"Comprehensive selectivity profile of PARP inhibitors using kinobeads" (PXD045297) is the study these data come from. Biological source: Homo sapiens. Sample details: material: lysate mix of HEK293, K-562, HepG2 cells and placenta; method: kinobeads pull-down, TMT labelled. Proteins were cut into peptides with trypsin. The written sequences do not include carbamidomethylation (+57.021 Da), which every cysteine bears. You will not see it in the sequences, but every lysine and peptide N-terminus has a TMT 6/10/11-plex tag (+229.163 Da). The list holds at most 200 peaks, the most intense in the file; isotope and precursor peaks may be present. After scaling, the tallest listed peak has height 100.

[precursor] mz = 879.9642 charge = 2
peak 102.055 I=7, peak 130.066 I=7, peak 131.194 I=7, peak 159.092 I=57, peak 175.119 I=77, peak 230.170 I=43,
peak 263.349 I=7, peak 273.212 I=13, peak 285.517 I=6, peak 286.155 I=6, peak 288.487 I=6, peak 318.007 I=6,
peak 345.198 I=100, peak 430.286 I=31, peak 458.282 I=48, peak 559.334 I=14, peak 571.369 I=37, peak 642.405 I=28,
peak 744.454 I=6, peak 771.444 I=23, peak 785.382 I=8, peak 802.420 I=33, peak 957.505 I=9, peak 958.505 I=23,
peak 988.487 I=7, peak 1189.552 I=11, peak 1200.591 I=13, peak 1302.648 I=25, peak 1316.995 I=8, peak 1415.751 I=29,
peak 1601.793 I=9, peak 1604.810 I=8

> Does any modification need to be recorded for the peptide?
No.

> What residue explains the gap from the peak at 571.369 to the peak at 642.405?
The match is alanine (A): gap 71.036, residue mass 71.037.

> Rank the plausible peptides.
- DILAEADNEWVVR: firm, 99%

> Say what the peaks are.
175.119 is y1, 559.334 is y4, 802.420 is y6, 988.487 is y8, 345.198 is b1, 458.282 is b2, 571.369 is b3, 642.405 is b4, 771.444 is b5, 957.505 is b7, 1200.591 is b9, 430.286 is a2, 286.155 is internal-WV, 102.055 is imm(E), 159.092 is imm(W), 230.170 is tag ion

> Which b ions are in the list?
b1, b2, b3, b4, b5, b7 and b9.

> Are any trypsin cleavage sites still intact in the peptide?
No site was missed.

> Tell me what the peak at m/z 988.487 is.
m/z 988.487 represents y8, namely the last 8 residues (ADNEWVVR), charge 1+.